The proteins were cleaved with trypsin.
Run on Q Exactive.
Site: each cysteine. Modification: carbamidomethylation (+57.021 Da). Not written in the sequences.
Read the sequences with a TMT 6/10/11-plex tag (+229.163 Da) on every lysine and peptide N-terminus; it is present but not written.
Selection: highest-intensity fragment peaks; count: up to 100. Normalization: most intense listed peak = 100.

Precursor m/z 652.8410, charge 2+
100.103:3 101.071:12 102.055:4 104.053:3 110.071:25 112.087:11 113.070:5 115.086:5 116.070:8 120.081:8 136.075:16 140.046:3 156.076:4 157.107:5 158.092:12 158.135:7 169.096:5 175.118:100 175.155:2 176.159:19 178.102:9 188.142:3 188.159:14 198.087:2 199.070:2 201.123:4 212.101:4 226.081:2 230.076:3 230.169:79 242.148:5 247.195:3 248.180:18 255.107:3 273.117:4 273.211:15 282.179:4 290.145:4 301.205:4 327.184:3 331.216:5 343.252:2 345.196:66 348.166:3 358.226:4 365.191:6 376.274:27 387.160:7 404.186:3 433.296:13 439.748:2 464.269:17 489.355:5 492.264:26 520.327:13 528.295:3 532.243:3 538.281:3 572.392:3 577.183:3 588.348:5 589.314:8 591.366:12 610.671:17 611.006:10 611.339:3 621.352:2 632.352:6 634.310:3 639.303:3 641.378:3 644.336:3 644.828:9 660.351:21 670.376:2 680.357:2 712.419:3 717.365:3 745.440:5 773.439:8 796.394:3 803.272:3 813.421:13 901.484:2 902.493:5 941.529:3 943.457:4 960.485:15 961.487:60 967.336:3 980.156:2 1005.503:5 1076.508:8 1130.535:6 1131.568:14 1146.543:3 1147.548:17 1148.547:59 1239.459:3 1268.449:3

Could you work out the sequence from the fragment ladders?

The 2+ precursor at m/z 652.8410 corresponds to a neutral mass of 1303.667 Da.

Series: y; read from: C-terminus; start: water plus a proton (19.018):
y1 175.118: +156.100 = R
y2 290.145: +115.027 = D
y3 404.186: +114.041 = N
y4 532.243: +128.057 = Q
y 813.421: +281.178 = a gap, left open
y 960.485: +147.064 = F
Gap from the last y ion to MH+: 344.19 = D with the terminal +229.16

The b series is read from the N-terminus and starts from a proton (1.007):
b1 345.196: +344.189 = D with the terminal +229.16
b2 492.264: +147.068 = F
b3 589.314: +97.050 = P
b4 660.351: +71.037 = A
b5 773.439: +113.088 = L/I
b6 901.484: +128.045 = Q
From the final b ion to the full peptide (MH+, water subtracted): 385.18 = a gap, left open

Assigned peptide DFPALQNDR, theoretical mass 1303.672 Da. Telling L from I takes more than these masses.

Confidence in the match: very strong, 99%
Annotated peaks: 101.071 (immonium Q), 112.087 (immonium R-17), 120.081 (immonium F), 157.107 (y1-18), 158.092 (y1-17), 175.118 (y1), 230.169 (whole tag), 273.117 (y2-17), 282.179 (internal-PAL), 290.145 (y2), 345.196 (b1), 387.160 (y3-17), 404.186 (y3), 464.269 (a2), 492.264 (b2), 532.243 (y4), 589.314 (b3), 639.303 (internal-PALQND), 644.336 (precursor-17(2+)), 660.351 (b4), 745.440 (a5), 773.439 (b5), 796.394 (y7-17), 813.421 (y7), 901.484 (b6), 943.457 (y8-17), 960.485 (y8)